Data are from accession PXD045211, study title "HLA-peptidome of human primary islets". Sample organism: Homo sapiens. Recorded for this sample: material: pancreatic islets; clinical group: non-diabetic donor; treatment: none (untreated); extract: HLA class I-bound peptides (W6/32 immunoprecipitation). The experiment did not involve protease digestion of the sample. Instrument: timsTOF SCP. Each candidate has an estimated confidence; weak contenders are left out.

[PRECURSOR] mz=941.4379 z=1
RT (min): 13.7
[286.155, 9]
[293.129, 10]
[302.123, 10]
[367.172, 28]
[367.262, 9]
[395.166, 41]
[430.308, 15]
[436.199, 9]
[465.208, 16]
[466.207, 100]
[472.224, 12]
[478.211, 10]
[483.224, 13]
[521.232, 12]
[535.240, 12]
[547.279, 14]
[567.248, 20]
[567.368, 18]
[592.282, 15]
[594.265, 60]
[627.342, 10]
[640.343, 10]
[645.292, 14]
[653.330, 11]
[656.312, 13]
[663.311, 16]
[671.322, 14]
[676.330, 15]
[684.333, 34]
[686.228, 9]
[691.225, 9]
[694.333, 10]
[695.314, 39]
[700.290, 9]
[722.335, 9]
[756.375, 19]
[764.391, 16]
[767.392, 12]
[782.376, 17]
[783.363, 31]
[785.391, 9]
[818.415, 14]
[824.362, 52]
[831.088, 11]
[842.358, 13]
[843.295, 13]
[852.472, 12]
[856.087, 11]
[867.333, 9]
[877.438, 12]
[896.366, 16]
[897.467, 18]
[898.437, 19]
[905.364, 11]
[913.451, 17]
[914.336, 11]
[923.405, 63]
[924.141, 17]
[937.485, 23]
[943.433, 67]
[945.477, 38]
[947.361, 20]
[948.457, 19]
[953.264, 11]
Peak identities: 547.28 is y(5) | 684.33 is y(6) | 395.17 is b(4) | 466.21 is b(5) | 594.27 is b(6) | 695.31 is b(7) | 824.36 is b(8) | 367.17 is a(4)
Best hit: DAAHAQTEV (0.99)
PTMs: none
Theoretical neutral mass: 940.4250 Da
Error: +5.9 ppm
Bond coverage: 6 of 8
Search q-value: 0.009
Protein: Mitochondrial import receptor subunit TOM70 (TOMM70, O94826)
Taxon: Homo sapiens
Order not shown by the fragments: D1-A3